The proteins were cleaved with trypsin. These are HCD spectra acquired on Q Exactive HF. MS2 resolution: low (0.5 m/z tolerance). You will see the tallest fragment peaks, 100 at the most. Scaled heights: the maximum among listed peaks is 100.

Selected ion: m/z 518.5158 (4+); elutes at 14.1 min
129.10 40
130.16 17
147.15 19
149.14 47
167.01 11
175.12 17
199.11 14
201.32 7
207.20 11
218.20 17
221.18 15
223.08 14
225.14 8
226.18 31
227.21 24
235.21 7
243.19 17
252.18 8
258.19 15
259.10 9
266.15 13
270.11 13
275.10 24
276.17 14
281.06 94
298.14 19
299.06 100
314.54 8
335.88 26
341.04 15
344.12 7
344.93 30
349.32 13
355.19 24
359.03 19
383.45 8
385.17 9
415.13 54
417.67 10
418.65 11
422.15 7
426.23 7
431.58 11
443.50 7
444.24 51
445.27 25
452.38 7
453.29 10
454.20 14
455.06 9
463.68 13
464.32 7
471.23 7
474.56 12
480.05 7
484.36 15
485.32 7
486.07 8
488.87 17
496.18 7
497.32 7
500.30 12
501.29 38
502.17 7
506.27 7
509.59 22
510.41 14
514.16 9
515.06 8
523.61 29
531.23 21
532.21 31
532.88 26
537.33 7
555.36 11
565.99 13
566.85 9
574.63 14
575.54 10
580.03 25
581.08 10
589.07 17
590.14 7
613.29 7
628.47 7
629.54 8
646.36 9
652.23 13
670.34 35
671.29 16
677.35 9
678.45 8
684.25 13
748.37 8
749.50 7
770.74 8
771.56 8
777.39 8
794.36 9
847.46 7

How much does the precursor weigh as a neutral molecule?
2070.034 Da, calculated as (m/z − 1.00728) × 4.

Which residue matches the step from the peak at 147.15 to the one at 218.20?
Spacing 71.05 -> alanine (A), residue mass 71.04.

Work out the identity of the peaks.
147.15 = y1; 218.20 = y2; 444.24 = y4; 670.34 = y6; 275.10 = b2; 531.23 = b4; 266.15 = b4^2+; 488.87 = b8^2+; 532.21 = b9^2+; 589.07 = b10^2+; 129.10 = y1-H2O; 426.23 = y4-H2O; 385.17 = b3-H2O; 671.29 = y6 13C

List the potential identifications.
HHQQPPHNSLPKPEPEAK (prob. 0.99)

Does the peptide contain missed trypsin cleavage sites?
Zero missed sites.

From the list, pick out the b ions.
b2, b4, b8, b9 and b10.

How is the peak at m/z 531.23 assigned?
m/z 531.23 is due to b4, that is, the first 4 residues (HHQQ), charge 1+.

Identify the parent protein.
Pleckstrin homology domain-containing family A member 6 (PLEKHA6, Q9Y2H5), residues 189 to 206.